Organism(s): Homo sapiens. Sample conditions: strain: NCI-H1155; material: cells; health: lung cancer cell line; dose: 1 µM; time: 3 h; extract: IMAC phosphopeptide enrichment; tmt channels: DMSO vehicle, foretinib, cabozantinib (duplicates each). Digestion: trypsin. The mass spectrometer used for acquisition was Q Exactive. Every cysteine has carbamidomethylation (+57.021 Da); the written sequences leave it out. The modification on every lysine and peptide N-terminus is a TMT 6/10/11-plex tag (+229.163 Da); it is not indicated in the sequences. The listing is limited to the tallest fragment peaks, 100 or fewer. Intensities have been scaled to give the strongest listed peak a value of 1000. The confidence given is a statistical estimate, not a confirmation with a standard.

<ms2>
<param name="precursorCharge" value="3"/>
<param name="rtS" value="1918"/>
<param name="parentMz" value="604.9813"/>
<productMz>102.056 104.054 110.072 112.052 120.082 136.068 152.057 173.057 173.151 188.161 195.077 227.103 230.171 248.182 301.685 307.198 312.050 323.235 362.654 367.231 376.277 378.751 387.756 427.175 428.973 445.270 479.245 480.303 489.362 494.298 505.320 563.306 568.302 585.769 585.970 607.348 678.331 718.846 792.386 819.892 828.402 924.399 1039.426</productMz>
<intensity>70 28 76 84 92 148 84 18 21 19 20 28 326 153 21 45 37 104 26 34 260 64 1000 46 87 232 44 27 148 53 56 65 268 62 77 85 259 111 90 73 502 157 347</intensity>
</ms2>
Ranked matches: {"FGEDMDDERLK": "very strong"}
Modified residues: only the fixed ones
Formula: C72[13C]8H127N17[15N]2O26S
Theoretical neutral mass: 1811.9129 Da
Precursor error: +5.0 ppm
Explained intensity: 64%
Bond coverage: 8 of 10
Observed mass: 1811.922 Da
Peptide ends: one end was not made by the enzyme
Peak assignments:
| m/z | ion |
|---|---|
| 387.756 | y4^2 |
| 1039.426 | b7 |
| 230.171 | cleaved tag |
| 568.302 | y7^2 |
| 376.277 | y1 |
| 678.331 | b4 |
| 445.270 | y5^2 |
| 924.399 | b6 |
| 489.362 | y2 |
| 718.846 | y10^2 |
| 323.235 | y3^2 |
| 120.082 | immonium F |
| 102.056 | immonium E |
| 563.306 | b3 |
| 378.751 | y4-H2O^2 |
| 104.054 | immonium M |